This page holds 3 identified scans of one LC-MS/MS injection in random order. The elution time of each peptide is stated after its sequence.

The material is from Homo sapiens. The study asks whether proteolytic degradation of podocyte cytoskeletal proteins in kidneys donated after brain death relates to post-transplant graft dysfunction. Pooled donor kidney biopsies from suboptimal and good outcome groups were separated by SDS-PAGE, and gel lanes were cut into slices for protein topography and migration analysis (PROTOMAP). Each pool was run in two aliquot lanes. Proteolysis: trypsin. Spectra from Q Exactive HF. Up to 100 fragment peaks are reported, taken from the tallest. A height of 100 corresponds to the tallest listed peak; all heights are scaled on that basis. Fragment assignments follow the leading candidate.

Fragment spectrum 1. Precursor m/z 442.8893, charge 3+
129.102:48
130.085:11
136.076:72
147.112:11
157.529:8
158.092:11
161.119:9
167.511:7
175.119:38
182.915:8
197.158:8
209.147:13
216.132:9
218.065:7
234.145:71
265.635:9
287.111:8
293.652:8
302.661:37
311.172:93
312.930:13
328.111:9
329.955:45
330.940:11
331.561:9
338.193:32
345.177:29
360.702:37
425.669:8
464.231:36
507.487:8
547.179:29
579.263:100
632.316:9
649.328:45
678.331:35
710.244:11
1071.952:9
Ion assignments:
ion	m/z
y1 +K	147.112
y2 +S	234.145
y4 +TE	464.231
y5 +D	579.263
y6 +V	678.331
b2^2 +KK	129.102
b6	649.328
y1-17	130.085
y2-18	216.132
y3-18	345.177
b6-17	632.316
imm. Y	136.076
Best hit: KKGDGYVDTESK 0.99
tR = 20.7 min

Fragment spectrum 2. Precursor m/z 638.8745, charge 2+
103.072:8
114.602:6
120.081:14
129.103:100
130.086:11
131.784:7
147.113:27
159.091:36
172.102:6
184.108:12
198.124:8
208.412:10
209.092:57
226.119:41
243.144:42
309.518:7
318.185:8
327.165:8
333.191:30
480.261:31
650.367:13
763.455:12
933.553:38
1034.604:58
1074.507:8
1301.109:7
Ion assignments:
ion	m/z
y1 +K	147.113
y2 +W	333.191
y3 +F	480.261
y5 +GI	650.367
y6 +L	763.455
y8 +GL	933.553
y9 +T	1034.604
b2 +NK	243.144
y1-18	129.103
y1-17	130.086
b2-17	226.119
b3-17	327.165
imm. F	120.081
imm. W	159.091
Best hit: NKTGLLGIFWK 0.99
tR = 61.7 min

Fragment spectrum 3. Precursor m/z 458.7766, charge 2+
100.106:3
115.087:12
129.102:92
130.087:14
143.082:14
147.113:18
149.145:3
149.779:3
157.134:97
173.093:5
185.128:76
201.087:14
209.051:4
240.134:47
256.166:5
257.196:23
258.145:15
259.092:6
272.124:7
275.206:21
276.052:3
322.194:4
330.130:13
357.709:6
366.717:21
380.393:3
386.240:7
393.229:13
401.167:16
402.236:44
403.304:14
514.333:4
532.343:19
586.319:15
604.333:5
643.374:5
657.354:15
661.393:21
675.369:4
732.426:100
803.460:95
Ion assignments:
ion	m/z
y1 +K	147.113
y2 +K	275.206
y3 +K	403.304
y4 +E	532.343
y5 +E	661.393
y6 +A	732.426
y6^2	366.717
y7 +A	803.460
y7^2	402.236
b2 +IA	185.128
b3 +A	256.166
y1-18	129.102
y1-17	130.087
y2-18	257.196
y4-18	514.333
y5-18	643.374
y5-18^2	322.194
y6-18^2	357.709
y7-18^2	393.229
a2	157.134
internal AA-28	115.087
internal AA	143.082
internal AE-28	173.093
internal AE	201.087
internal EK-18	240.134
internal EK	258.145
internal EE	259.092
internal AAE	272.124
internal AEE	330.130
internal EKK	386.240
internal AAEE	401.167
Best hit: IAAEEKKK 0.99
tR = 17.4 min